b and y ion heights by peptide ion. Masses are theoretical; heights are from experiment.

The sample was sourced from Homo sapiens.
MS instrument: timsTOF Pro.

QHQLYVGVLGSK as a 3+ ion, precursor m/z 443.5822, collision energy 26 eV
(252.163, 20%) [y5 2+], (266.125, 23%) [b2], (291.166, 34%) [y3], (385.203, 20%) [b6 2+], (394.183, 13%) [b3], (404.250, 33%) [y4], (463.248, 14%) [b8 2+], (468.282, 9%) [y9 2+],
(503.319, 12%) [y5], (507.267, 100%) [b4], (532.311, 13%) [y10 2+], (560.340, 87%) [y6], (659.409, 53%) [y7], (670.331, 28%) [b5], (822.472, 16%) [y8], (826.421, 10%) [b7],
(925.489, 14%) [b8]

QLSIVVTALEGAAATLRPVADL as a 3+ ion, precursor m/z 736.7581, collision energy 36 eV
(242.150, 74%) [b2], (247.129, 100%) [y2], (442.266, 81%) [b4], (514.287, 45%) [y5], (541.334, 65%) [b5], (640.403, 40%) [b6], (642.351, 53%) [y13 2+], (670.388, 41%) [y6],
(783.472, 73%) [y7], (812.488, 58%) [b8], (884.520, 81%) [y8], (925.572, 40%) [b9], (955.557, 34%) [y9], (1026.594, 29%) [y10], (1097.631, 43%) [y11], (1111.636, 14%) [b11],
(1154.653, 60%) [y12], (1283.695, 21%) [y13]

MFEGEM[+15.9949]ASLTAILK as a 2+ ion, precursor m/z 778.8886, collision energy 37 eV
(279.116, 60%) [b2], (465.180, 54%) [b4], (545.366, 59%) [y5], (594.223, 43%) [b5], (658.450, 49%) [y6], (741.258, 100%) [b6], (745.482, 48%) [y7], (812.295, 54%) [b7],
(816.519, 28%) [y8], (963.554, 40%) [y9], (1278.661, 24%) [y12]